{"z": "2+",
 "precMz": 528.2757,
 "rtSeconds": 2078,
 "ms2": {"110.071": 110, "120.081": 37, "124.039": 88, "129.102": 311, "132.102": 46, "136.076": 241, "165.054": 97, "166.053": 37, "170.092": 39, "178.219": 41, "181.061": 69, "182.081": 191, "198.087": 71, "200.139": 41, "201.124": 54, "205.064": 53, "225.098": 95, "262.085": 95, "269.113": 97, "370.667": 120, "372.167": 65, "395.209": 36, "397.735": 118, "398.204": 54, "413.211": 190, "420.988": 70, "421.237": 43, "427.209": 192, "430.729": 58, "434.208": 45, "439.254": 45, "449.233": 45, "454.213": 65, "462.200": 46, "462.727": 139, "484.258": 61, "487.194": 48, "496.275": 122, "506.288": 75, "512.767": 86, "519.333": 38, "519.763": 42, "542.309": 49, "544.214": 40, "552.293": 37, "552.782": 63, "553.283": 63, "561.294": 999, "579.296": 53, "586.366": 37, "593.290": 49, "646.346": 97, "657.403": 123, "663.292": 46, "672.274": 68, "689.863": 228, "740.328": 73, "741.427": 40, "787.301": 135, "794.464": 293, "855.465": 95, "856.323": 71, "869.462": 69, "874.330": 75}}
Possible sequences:
1) NM[Oxidation]HARNLAI: 60%
2) NM[Oxidation]HARNLAL: 35%
Mass alone cannot separate the I and L versions.
Neutral mass: 1054.537 Da
Identified fragments, taking the likeliest candidate: Imm-H at 110.071, y1 at 132.102, b2-CH4SO at 198.087, b2 at 262.085, b6++ at 370.667, y7++ at 397.735, b7++ at 427.209, b8-NH3++ at 454.213, b8++ at 462.727, prec-CH4SO++ at 496.275, prec-NH3++ at 519.763, y5 at 586.366, y6 at 657.403, b6 at 740.328, y7 at 794.464
Looks chimeric with: SHFDGQDSY (2+), giving y1 at 182.081, b2 at 225.098, y2 at 269.113, b3 at 372.167, b4 at 487.194, b5 at 544.214, b6 at 672.274, b7 at 787.301, b8 at 874.330

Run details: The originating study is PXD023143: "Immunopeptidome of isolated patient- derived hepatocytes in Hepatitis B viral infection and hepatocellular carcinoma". The sample was sourced from Homo sapiens. HLA-I immunoprecipitation from isolated hepatocytes; peptides eluted with 0.15% TFA, 10 kDa filtered, C18/HLB desalted; nanoLC (50 cm C18, 2 h gradient) on Orbitrap Fusion Lumos, positive mode, DDA with HCD fragmentation. Conditions of this sample: extract: HLA-I bound peptides (immunoprecipitation). Enzyme: none (no digestion step). Which instrument and fragmentation? Orbitrap Fusion Lumos and HCD.